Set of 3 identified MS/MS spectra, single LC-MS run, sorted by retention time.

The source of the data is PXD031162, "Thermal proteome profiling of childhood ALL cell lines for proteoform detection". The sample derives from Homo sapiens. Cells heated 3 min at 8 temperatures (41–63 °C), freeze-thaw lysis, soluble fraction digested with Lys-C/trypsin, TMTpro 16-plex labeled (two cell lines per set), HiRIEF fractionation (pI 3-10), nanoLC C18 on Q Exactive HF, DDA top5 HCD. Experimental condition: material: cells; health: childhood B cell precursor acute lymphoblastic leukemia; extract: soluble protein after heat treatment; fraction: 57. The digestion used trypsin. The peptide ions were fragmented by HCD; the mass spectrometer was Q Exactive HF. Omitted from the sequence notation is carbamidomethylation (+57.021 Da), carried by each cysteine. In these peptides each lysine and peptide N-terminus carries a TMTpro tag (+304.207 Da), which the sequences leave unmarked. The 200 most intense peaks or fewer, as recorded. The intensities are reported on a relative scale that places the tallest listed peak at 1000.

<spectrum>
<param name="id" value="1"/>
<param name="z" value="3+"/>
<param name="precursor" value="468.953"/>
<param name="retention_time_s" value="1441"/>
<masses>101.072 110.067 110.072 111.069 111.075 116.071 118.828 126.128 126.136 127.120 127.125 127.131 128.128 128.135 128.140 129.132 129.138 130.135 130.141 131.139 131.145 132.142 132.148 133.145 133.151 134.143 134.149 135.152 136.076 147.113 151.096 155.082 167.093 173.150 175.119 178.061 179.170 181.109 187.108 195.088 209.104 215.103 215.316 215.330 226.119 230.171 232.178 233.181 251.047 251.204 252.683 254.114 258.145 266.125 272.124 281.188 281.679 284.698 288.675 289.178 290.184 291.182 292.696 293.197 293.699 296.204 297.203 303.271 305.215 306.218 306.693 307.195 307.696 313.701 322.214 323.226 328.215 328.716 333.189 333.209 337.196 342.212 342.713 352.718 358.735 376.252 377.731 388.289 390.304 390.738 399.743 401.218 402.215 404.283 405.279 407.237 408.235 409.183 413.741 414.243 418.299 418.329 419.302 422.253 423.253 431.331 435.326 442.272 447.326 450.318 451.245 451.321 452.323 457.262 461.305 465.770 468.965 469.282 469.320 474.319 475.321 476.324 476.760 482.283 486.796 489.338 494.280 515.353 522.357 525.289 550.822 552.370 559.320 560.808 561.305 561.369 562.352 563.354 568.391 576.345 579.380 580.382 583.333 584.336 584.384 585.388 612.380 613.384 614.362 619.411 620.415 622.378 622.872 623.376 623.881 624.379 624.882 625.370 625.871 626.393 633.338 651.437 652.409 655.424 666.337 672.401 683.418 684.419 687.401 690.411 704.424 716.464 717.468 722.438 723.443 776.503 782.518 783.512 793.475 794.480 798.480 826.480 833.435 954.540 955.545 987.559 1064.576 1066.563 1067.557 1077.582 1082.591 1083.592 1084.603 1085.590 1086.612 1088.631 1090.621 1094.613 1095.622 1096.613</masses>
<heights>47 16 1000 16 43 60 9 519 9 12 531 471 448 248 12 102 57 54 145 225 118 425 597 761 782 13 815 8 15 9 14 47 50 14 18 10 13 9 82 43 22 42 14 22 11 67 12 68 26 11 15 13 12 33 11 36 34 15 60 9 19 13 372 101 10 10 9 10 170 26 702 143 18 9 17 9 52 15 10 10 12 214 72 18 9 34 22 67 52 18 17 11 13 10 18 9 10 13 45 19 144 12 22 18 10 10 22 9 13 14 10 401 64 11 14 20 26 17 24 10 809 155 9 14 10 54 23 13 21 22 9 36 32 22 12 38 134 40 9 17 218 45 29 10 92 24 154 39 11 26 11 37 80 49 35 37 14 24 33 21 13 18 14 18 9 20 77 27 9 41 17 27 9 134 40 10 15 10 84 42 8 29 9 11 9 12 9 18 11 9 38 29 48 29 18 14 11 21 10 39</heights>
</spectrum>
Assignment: LGHAE(me)QK
Reliability: strong
Runners-up: none
Taxon: Homo sapiens
Peak identities: 101.072 (imm. Q) | 110.072 (imm. H) | 111.075 (imm. H M+1) | 126.128 (tag reporter) | 126.136 (tag reporter) | 127.120 (tag reporter) | 127.125 (tag reporter) | 127.131 (tag reporter) | 128.128 (tag reporter) | 128.135 (tag reporter) | 128.140 (tag reporter) | 129.132 (tag reporter) | 129.138 (tag reporter) | 130.135 (tag reporter) | 130.141 (tag reporter) | 131.139 (tag reporter) | 131.145 (tag reporter) | 132.142 (tag reporter) | 132.148 (tag reporter) | 133.145 (tag reporter) | 133.151 (tag reporter) | 134.143 (tag reporter) | 134.149 (tag reporter) | 135.152 (tag reporter) | 167.093 (GH-CO internal) | 181.109 (HA-CO internal) | 187.108 (AE(me)-CO internal) | 195.088 (GH internal) | 209.104 (HA internal) | 215.103 (AE(me) internal) | 254.114 (E(me)Q-H2O internal) | 266.125 (GHA internal) | 272.124 (E(me)Q internal) | 281.679 (y2-NH3 2+) | 305.215 (cleaved tag) | 306.218 (cleaved tag M+1) | 306.693 (b3 2+) | 307.195 (b3 2+ M+1) | 307.696 (b3 2+ M+2) | 333.209 (b4-H2O 2+) | 342.212 (b4 2+) | 342.713 (b4 2+ M+1) | 352.718 (y3-H2O 2+) | 390.304 (a1) | 409.183 (GHAE(me) internal) | 413.741 (b5 2+) | 414.243 (b5 2+ M+1) | 418.299 (b1) | 419.302 (b1 M+1) | 447.326 (a2) | 451.321 (y1) | 452.323 (y1 M+1) | 457.262 (y5-NH3 2+) | 465.770 (y5 2+) | 475.321 (b2) | 476.324 (b2 M+1) | 494.280 (y6 2+) | 561.369 (y2-H2O) | 562.352 (y2-NH3) | 563.354 (y2-NH3 M+1) | 579.380 (y2) | 580.382 (y2 M+1) | 584.384 (a3) | 585.388 (a3 M+1) | 612.380 (b3) | 613.384 (b3 M+1) | 655.424 (a4) | 683.418 (b4) | 684.419 (b4 M+1) | 704.424 (y3-H2O) | 722.438 (y3) | 723.443 (y3 M+1) | 793.475 (y4) | 794.480 (y4 M+1) | 798.480 (a5) | 826.480 (b5) | 954.540 (b6) | 955.545 (b6 M+1) | 987.559 (y6)

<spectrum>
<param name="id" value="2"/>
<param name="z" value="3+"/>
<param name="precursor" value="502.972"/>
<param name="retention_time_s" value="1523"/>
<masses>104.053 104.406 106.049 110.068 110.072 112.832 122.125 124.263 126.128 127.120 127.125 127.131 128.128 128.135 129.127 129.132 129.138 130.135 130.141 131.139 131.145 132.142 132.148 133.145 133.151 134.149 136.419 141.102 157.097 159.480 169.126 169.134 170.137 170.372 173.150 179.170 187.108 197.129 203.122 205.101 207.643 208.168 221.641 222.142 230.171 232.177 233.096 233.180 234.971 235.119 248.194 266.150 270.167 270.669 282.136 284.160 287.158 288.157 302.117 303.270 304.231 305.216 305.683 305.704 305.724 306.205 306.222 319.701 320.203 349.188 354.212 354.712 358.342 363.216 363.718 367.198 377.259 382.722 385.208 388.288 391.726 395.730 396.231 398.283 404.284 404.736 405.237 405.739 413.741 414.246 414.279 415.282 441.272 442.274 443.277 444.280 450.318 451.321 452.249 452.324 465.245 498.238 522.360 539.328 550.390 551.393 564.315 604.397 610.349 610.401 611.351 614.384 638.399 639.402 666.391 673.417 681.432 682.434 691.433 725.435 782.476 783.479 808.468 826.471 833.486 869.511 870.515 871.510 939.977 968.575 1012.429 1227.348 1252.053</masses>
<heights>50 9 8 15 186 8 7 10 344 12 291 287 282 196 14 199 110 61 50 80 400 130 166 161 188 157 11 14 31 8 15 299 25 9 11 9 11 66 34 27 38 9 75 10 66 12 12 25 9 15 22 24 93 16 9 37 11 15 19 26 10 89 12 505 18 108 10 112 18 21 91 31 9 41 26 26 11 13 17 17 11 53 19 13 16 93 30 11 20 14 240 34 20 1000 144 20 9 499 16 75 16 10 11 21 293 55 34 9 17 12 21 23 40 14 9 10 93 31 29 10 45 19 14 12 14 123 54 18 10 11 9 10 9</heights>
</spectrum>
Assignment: HPVSTMVK
Reliability: very strong
Runners-up: none
Peak identities: 104.053 (imm. M) | 110.072 (imm. H) | 126.128 (tag reporter) | 127.120 (tag reporter) | 127.125 (tag reporter) | 127.131 (tag reporter) | 128.128 (tag reporter) | 128.135 (tag reporter) | 129.127 (tag reporter) | 129.132 (tag reporter) | 129.138 (tag reporter) | 130.135 (tag reporter) | 130.141 (tag reporter) | 131.139 (tag reporter) | 131.145 (tag reporter) | 132.142 (tag reporter) | 132.148 (tag reporter) | 133.145 (tag reporter) | 133.151 (tag reporter) | 134.149 (tag reporter) | 169.134 (PV-CO internal) | 170.137 (PV-CO internal M+1) | 187.108 (VS internal) | 197.129 (PV internal) | 205.101 (TM-CO internal) | 221.641 (b1 2+) | 222.142 (b1 2+ M+1) | 233.096 (TM internal) | 266.150 (PVS-H2O internal) | 270.167 (b2 2+) | 270.669 (b2 2+ M+1) | 284.160 (PVS internal) | 288.157 (VST internal) | 305.216 (cleaved tag) | 319.701 (b3 2+) | 320.203 (b3 2+ M+1) | 354.212 (b4-H2O 2+) | 354.712 (b4-H2O 2+ M+1) | 363.216 (b4 2+) | 363.718 (b4 2+ M+1) | 385.208 (PVST internal) | 404.736 (b5-H2O 2+) | 405.237 (b5-H2O 2+ M+1) | 405.739 (b5-H2O 2+ M+2) | 413.741 (b5 2+) | 414.246 (b5 2+ M+1) | 414.279 (a1) | 415.282 (a1 M+1) | 442.274 (b1) | 443.277 (b1 M+1) | 444.280 (b1 M+2) | 451.321 (y1) | 452.324 (y1 M+1) | 539.328 (b2) | 550.390 (y2) | 551.393 (y2 M+1) | 610.401 (a3) | 638.399 (b3) | 639.402 (b3 M+1) | 681.432 (y3) | 682.434 (y3 M+1) | 725.435 (b4) | 782.476 (y4) | 783.479 (y4 M+1) | 808.468 (b5-H2O) | 826.471 (b5) | 869.511 (y5) | 870.515 (y5 M+1) | 968.575 (y6)

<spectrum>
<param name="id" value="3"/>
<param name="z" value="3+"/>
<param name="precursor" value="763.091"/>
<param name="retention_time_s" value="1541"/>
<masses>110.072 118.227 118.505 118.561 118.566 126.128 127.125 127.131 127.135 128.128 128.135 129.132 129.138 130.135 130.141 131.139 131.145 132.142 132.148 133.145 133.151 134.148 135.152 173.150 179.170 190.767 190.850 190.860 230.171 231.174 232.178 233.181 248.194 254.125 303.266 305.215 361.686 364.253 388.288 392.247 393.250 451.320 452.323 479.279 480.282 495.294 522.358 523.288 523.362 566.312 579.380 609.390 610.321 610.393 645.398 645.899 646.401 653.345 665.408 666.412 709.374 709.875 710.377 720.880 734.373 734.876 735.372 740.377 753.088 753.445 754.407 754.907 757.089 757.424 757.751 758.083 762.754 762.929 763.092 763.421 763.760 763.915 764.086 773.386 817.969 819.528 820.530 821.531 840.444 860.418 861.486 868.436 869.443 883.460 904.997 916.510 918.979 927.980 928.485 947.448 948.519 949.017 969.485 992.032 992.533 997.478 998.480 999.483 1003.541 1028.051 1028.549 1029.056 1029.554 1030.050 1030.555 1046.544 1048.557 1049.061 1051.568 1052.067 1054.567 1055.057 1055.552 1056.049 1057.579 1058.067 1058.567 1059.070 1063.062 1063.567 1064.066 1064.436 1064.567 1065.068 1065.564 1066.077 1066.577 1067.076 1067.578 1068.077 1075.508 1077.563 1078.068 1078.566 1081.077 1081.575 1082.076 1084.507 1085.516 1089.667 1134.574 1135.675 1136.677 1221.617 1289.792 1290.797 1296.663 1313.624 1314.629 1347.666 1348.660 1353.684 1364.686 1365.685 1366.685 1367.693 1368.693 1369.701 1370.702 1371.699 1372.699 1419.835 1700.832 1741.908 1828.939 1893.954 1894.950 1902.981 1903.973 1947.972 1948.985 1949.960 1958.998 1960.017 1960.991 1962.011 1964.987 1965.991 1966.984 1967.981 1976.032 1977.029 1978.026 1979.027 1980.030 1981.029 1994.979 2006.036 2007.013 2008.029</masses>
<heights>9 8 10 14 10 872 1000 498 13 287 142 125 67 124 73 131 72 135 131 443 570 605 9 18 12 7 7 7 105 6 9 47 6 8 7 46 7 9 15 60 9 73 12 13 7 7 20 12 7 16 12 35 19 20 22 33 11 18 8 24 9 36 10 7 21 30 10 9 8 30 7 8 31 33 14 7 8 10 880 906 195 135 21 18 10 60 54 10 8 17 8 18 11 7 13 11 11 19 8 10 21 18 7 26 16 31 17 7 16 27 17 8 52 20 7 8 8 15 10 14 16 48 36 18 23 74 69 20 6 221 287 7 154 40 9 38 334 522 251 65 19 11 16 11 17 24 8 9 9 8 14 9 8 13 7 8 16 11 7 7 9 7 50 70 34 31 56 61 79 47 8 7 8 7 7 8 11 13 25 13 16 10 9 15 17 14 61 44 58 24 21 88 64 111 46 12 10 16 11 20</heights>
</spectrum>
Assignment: SSSSSQESLNRPLSAK picked at isotope +1
Reliability: strong
Runners-up: none
Taxon: Homo sapiens
Peak identities: 126.128 (tag reporter) | 127.125 (tag reporter) | 127.131 (tag reporter) | 127.135 (tag reporter) | 128.128 (tag reporter) | 128.135 (tag reporter) | 129.132 (tag reporter) | 129.138 (tag reporter) | 130.135 (tag reporter) | 130.141 (tag reporter) | 131.139 (tag reporter) | 131.145 (tag reporter) | 132.142 (tag reporter) | 132.148 (tag reporter) | 133.145 (tag reporter) | 133.151 (tag reporter) | 134.148 (tag reporter) | 135.152 (tag reporter) | 305.215 (cleaved tag) | 364.253 (a1) | 392.247 (b1) | 393.250 (b1 M+1) | 451.320 (y1) | 452.323 (y1 M+1) | 479.279 (b2) | 480.282 (b2 M+1) | 522.358 (y2) | 523.362 (y2 M+1) | 566.312 (b3) | 609.390 (y3) | 610.393 (y3 M+1) | 645.398 (y9 2+) | 645.899 (y9 2+ M+1) | 646.401 (y9 2+ M+2) | 653.345 (b4) | 734.373 (b11 2+) | 734.876 (b11 2+ M+1) | 735.372 (b11 2+ M+2) | 740.377 (b5) | 757.089 (p-NH3 3+) | 757.424 (p-NH3 3+ M+1) | 757.751 (p-NH3 3+ M+2) | 758.083 (p-NH3 3+ M+3) | 762.754 (p 3+) | 763.092 (p 3+ M+1) | 763.421 (p 3+ M+2) | 763.760 (p 3+ M+3) | 819.528 (y5) | 820.530 (y5 M+1) | 821.531 (y5 M+2) | 840.444 (a6) | 868.436 (b6) | 869.443 (b6 M+1) | 969.485 (a7) | 997.478 (b7) | 998.480 (b7 M+1) | 999.483 (b7 M+2) | 1084.507 (b8) | 1085.516 (b8 M+1) | 1089.667 (y7) | 1289.792 (y9) | 1290.797 (y9 M+1)